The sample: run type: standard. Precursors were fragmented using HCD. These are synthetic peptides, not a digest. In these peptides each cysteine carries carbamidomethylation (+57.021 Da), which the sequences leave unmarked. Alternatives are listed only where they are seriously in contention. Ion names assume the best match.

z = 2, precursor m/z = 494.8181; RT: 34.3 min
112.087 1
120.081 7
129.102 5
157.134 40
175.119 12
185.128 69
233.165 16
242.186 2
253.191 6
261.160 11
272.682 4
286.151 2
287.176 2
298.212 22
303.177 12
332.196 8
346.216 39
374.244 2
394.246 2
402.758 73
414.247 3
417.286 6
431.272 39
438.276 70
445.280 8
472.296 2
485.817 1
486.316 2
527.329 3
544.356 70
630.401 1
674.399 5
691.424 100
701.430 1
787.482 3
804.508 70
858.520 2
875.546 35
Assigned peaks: 175.12: y1 +R, 303.18: y2 +Q, 431.27: y3 +K, 544.36: y4 +L, 272.68: y4++, 691.42: y5 +F, 346.22: y5++, 804.51: y6 +L, 402.76: y6++, 875.55: y7 +A, 438.28: y7++, 185.13: b2 +IA, 298.21: b3 +L, 445.28: b4 +F, 286.15: y2-NH3, 414.25: y3-NH3, 527.33: y4-NH3, 674.40: y5-NH3, 787.48: y6-NH3, 394.25: y6-NH3++, 858.52: y7-NH3, 157.13: a2, 417.29: a4, 485.82: prec-H2O++, 233.17: LF-CO internal, 242.19: LK internal, 261.16: LF internal, 332.20: ALF internal, 374.24: LFL internal, 112.09: imm. R-NH3, 120.08: imm. F
Leading candidate: IALFLKQR (prob. 99%)
Monoisotopic mass: 987.6229 Da | Precursor error: -1.3 ppm | Share of listed intensity explained: 97% | Order not shown by the fragments: none